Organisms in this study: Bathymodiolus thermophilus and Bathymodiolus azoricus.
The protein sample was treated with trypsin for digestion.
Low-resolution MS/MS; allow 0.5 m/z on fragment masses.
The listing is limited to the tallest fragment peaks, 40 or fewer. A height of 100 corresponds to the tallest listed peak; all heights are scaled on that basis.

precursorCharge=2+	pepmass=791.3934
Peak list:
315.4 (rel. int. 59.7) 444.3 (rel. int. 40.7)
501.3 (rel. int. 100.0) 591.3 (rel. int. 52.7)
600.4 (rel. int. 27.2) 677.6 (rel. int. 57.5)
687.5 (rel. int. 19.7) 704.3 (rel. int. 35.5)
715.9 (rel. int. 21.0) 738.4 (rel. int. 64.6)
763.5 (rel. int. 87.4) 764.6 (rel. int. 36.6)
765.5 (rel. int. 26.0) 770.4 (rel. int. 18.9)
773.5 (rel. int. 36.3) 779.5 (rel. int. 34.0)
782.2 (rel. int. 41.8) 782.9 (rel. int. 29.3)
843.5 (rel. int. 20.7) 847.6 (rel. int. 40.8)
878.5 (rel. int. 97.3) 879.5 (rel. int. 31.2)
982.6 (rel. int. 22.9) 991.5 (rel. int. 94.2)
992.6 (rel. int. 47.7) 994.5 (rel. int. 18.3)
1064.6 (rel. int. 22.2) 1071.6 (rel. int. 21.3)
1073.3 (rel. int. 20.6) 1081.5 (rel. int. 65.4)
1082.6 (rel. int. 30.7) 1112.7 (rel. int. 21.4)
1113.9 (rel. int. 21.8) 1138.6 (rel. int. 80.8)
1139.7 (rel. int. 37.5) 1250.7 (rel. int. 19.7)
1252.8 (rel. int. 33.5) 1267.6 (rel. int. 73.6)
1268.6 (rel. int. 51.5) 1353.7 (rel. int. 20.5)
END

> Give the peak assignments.
315.4 = y3 +PAK, 501.3 = y5 +GE, 600.4 = y6 +V, 763.5 = y7 +Y, 878.5 = y8 +D, 991.5 = y9 +L, 1138.6 = y10 +F, 1252.8 = y11 +N, 1353.7 = y12 +T, 677.6 = y12 2+, 591.3 = b5, 704.3 = b6 +L, 982.6 = b8 +DY, 1081.5 = b9 +V, 1267.6 = b11 +GE, 687.5 = b6-NH3, 1064.6 = b9-NH3, 1250.7 = b11-NH3, 444.3 = y4 or b4, 782.2 = prec-H2O 2+, 764.6 = y7 M+1, 879.5 = y8 M+1, 992.6 = y9 M+1, 1082.6 = b9 M+1, 1139.7 = y10 M+1, 1268.6 = b11 M+1

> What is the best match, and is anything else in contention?
1. DITNFLDYVGEPAK	almost certain, 99%

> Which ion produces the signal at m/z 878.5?
Identity of m/z 878.5: y8 - the last 8 residues (DYVGEPAK), charge 1+.

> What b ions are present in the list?
b5, b6, b8, b9 and b11.

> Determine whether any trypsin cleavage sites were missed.
The peptide contains none.

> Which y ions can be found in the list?
y3, y5, y6, y7, y8, y9, y10, y11 and y12.